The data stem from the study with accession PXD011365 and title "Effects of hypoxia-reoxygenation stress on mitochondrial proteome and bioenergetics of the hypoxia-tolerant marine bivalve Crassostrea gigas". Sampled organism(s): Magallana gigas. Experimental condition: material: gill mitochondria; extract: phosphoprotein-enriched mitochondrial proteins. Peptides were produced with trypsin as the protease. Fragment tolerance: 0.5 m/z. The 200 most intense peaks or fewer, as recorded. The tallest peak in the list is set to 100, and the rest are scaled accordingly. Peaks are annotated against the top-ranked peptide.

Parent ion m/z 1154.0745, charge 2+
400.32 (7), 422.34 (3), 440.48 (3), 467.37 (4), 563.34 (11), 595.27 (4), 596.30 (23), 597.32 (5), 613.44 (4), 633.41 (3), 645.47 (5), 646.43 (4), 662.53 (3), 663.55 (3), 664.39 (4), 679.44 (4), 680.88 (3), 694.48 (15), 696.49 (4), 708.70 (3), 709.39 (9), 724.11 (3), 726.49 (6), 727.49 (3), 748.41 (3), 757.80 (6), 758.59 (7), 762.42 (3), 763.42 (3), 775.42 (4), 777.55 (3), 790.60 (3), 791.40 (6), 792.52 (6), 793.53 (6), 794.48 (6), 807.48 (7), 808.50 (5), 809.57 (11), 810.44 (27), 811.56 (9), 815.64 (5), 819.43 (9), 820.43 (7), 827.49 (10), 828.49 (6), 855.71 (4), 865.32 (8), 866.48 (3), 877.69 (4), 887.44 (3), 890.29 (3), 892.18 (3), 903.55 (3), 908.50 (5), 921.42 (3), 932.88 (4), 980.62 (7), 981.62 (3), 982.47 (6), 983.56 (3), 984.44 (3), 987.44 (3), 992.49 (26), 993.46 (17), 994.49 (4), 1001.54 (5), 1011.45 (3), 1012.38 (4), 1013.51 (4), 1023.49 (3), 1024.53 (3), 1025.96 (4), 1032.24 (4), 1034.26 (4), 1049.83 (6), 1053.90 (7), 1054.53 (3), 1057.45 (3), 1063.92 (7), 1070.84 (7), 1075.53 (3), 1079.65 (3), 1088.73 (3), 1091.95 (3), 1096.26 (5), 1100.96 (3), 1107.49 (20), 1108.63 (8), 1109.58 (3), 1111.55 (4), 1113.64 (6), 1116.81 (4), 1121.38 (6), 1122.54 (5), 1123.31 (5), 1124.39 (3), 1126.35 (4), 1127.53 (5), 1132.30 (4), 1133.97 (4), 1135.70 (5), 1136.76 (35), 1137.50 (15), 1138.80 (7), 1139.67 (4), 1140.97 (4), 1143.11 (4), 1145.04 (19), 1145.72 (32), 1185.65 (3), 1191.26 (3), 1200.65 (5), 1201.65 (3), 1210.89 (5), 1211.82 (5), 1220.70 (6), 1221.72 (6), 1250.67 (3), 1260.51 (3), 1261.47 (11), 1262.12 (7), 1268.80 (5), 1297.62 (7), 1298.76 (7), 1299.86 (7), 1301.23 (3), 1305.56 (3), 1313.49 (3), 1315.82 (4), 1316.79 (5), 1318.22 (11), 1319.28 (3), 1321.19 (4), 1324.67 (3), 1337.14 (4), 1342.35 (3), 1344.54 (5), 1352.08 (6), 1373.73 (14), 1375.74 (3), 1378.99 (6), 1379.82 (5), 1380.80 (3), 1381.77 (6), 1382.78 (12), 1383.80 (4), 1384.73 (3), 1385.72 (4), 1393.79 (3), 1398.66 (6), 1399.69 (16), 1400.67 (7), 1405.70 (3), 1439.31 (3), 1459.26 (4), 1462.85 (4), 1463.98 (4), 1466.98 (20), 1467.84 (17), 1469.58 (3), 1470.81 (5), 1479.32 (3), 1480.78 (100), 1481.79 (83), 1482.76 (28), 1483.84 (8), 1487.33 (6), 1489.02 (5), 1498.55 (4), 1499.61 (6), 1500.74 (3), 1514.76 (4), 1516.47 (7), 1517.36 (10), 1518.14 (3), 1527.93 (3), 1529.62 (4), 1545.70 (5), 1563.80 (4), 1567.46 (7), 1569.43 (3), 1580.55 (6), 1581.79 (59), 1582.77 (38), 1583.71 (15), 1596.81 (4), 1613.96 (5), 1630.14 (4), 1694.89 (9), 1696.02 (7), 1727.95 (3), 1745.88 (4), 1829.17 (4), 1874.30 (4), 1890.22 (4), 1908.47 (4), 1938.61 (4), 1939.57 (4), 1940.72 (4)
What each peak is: 400.32 y4, 563.34 y5, 694.48 y6, 807.48 y7, 992.49 y9, 1107.49 y10, 1220.70 y11, 1480.78 y13, 1581.79 y14, 1694.89 y15, 726.49 b6, 827.49 b7, 1200.65 b10, 1563.80 y14-H2O, 595.27 b5-H2O, 596.30 b5-NH3, 709.39 b6-NH3, 809.57 b7-H2O, 810.44 b7-NH3, 1596.81 b14-NH3, 1145.04 prec-H2O(2+), 597.32 b5-NH3+i, 727.49 b6+i, 808.50 y7+i, 811.56 b7-NH3+i, 828.49 b7+i, 993.46 y9+i, 1108.63 y10+i, 1201.65 b10+i, 1221.72 y11+i, 1481.79 y13+i, 1582.77 y14+i, 1696.02 y15+i
Best candidate: QQLNEITPYLDGQLMYGPAR
Estimated probability: 99%
Modifications: none | Chemical formula: C102H159N27O32S | Calculated monoisotopic mass: 2306.1365 Da | Explained intensity: 39% | Observed mass: 2306.134 Da | Order not fixed by the main ion series: Q1-E5, P8-Y9, G12-Q13, G17-R20